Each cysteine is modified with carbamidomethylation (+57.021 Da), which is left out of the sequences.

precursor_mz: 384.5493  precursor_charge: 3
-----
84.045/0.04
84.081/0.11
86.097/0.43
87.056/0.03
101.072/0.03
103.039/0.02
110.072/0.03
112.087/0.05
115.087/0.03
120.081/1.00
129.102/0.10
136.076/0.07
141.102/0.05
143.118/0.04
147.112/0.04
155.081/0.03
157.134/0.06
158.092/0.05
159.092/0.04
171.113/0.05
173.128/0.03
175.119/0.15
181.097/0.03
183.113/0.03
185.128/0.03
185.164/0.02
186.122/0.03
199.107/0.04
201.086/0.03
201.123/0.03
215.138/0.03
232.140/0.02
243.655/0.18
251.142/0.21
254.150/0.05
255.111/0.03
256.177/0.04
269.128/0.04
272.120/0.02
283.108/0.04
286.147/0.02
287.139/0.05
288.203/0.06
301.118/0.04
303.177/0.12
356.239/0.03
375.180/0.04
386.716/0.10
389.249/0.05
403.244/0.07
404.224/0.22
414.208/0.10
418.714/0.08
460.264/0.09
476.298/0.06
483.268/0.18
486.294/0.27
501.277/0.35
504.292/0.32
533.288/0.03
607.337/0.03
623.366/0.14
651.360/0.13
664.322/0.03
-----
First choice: RVFTFPTAGR - 99%
Modified residues: none; Molecular formula: C53H82N16O13; Calculated monoisotopic mass: 1150.6247 Da; Intensity explained: 54%; Bond coverage: 8 of 9; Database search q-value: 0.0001
Fragment annotation:
-----
84.045/0.04 ?
84.081/0.11 ?
86.097/0.43 ?
87.056/0.03 ?
101.072/0.03 ?
103.039/0.02 ?
110.072/0.03 ?
112.087/0.05 immonium R-NH3
115.087/0.03 ?
120.081/1.00 b2-NH3++
129.102/0.10 ?
136.076/0.07 ?
141.102/0.05 ?
143.118/0.04 ?
147.112/0.04 ?
155.081/0.03 ?
157.134/0.06 ?
158.092/0.05 y1-NH3
159.092/0.04 ?
171.113/0.05 int PT-CO
173.128/0.03 ?
175.119/0.15 y1
181.097/0.03 int PT-H2O
183.113/0.03 ?
185.128/0.03 ?
185.164/0.02 ?
186.122/0.03 ?
199.107/0.04 int PT
201.086/0.03 ?
201.123/0.03 ?
215.138/0.03 ?
232.140/0.02 y2
243.655/0.18 ?
251.142/0.21 y5++
254.150/0.05 ?
255.111/0.03 ?
256.177/0.04 b2
269.128/0.04 ?
272.120/0.02 ?
283.108/0.04 ?
286.147/0.02 y3-NH3
287.139/0.05 ?
288.203/0.06 ?
301.118/0.04 ?
303.177/0.12 y3
356.239/0.03 ?
375.180/0.04 ?
386.716/0.10 ?
389.249/0.05 ?
403.244/0.07 b3
404.224/0.22 y4
414.208/0.10 ?
418.714/0.08 ?
460.264/0.09 ?
476.298/0.06 a4
483.268/0.18 y5-H2O
486.294/0.27 ?
501.277/0.35 y5
504.292/0.32 b4
533.288/0.03 ?
607.337/0.03 ?
623.366/0.14 a5
651.360/0.13 b5
664.322/0.03 ?
-----

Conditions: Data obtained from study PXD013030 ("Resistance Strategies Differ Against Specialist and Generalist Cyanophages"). Experimental condition: organism: Synechococcus; treatment: cyanophage infection. The protease used was trypsin. The spectra come from Q Exactive, and fragmentation was by HCD.